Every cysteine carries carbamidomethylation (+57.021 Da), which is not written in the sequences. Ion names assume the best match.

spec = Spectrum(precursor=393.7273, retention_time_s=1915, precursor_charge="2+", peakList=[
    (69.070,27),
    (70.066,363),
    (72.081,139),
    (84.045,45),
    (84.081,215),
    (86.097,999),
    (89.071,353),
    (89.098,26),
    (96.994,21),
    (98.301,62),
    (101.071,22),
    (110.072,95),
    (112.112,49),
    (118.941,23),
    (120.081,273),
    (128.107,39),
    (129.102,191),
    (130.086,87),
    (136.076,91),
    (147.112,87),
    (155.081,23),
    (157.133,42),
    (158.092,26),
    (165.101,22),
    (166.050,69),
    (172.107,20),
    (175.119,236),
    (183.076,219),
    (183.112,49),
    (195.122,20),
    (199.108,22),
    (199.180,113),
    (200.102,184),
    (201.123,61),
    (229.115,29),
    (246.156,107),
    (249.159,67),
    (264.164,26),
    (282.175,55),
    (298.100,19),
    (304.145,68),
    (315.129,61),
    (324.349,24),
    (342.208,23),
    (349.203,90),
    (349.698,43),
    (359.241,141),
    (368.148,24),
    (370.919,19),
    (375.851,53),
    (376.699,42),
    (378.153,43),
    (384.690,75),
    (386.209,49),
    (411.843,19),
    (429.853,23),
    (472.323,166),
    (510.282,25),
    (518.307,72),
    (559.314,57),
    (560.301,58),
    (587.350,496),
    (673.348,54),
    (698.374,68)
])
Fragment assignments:
mz,ion
175.119,y1
246.156,y2
359.241,y3
472.323,y4
587.350,y5
200.102,b2
315.129,b3
158.092,y1-NH3
349.203,y6-H2O^2
349.698,y6-NH3^2
183.076,b2-NH3
298.100,b3-NH3
172.107,a2
84.045,Imm-Q-NH3
86.097,Imm-L/I
101.071,Imm-Q
Proposed peptide: AQDILAR (confident)
PTMs: none
Cleavages seen: 5 of 6
Protein match: Sodium/potassium-transporting ATPase subunit alpha-2 (Atp1a2, Q6PIE5)
Precursor neutral mass: 785.440 Da

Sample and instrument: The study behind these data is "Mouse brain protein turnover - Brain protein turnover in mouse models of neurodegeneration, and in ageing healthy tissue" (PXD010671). The sample comes from Mus musculus. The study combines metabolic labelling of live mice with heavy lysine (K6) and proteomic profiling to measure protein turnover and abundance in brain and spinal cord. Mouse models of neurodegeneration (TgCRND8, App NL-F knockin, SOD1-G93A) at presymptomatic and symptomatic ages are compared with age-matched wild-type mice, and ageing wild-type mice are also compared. Cleaved with trypsin. MS/MS on Q Exactive, fragmentation by HCD.